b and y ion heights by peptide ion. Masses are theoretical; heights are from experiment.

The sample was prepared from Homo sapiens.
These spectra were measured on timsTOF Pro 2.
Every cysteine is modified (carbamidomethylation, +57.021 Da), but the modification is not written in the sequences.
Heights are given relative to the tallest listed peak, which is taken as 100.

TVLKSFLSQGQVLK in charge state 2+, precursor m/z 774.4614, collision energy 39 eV
```text
(544.345 100) (y5);
(314.207 84) (b3);
(201.123 79) (b2);
(1234.715 77) (y11);
(1347.799 76) (y12);
(872.520 74) (y8);
(442.302 71) (b4);
(1288.726 70) (b12);
(759.436 67) (y7);
(1106.620 66) (y10);
(1189.658 64) (b11);
(876.519 62) (b8);
(676.403 60) (b6);
(1019.588 54) (y9);
(529.334 51) (b5);
(359.265 50) (y3);
(487.324 50) (y4);
(672.404 50) (y6);
(789.487 44) (b7);
(1004.578 22) (b9);
(1061.599 16) (b10)
```

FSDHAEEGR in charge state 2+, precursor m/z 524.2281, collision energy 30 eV
```text
(813.349 100) (y7);
(561.263 93) (y5);
(490.226 79) (y4);
(900.381 69) (y8);
(816.316 67) (b7);
(687.273 49) (b6);
(487.194 45) (b4);
(698.322 21) (y6)
```

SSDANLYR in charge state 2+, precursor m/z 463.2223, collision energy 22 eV
```text
(751.373 100) (y6);
(636.346 78) (y5);
(451.266 55) (y3);
(565.309 47) (y4);
(290.098 43) (b3);
(338.182 43) (y2);
(751.326 31) (b7);
(838.405 13) (y7)
```

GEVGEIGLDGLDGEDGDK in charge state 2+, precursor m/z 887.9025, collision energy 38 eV
```text
(585.288 100) (b6);
(755.393 98) (b8);
(642.309 85) (b7);
(620.252 81) (y6);
(319.161 78) (y3);
(1303.601 77) (y13);
(1020.412 77) (y10);
(735.279 68) (y7);
(1133.496 66) (y11);
(472.204 63) (b5);
(343.161 62) (b4);
(905.385 52) (y9);
(1190.517 50) (y12);
(848.363 43) (y8);
(870.420 43) (b9);
(1155.553 40) (b12);
(1040.526 32) (b11);
(1489.665 29) (y15)
```

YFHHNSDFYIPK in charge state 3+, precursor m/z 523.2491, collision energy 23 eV
```text
(702.838 100) (y11²⁺);
(357.250 97) (y3);
(244.166 91) (y2);
(606.249 85) (b9²⁺);
(711.317 81) (b11²⁺);
(629.304 75) (y10²⁺);
(393.670 74) (b6²⁺);
(451.183 69) (b7²⁺);
(869.440 67) (y7);
(901.359 62) (b7);
(1048.427 59) (b8);
(334.194 55) (y5²⁺);
(524.717 51) (b8²⁺);
(311.139 50) (b2);
(667.381 49) (y5);
(983.483 45) (y8);
(520.313 39) (y4);
(1211.490 30) (b9);
(782.408 17) (y6)
```

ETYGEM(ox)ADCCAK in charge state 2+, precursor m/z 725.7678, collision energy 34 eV
```text
(871.311 100) (y7);
(1057.375 99) (y9);
(727.260 97) (b6);
(724.275 92) (y6);
(1220.438 78) (y10);
(378.181 75) (y3);
(451.182 73) (b4);
(538.211 63) (y4);
(653.238 59) (y5);
(394.161 55) (b3);
(1000.353 54) (y8);
(913.324 47) (b8);
(231.098 44) (b2);
(580.225 43) (b5)
```

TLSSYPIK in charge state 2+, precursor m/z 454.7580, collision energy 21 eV
```text
(694.377 100) (y6);
(520.313 44) (y4);
(807.461 35) (y7);
(607.345 25) (y5);
(357.250 15) (y3)
```

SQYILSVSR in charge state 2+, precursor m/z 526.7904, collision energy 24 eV
```text
(674.420 100) (y6);
(837.483 82) (y7);
(561.336 64) (y5);
(379.161 62) (b3);
(448.251 57) (y4)
```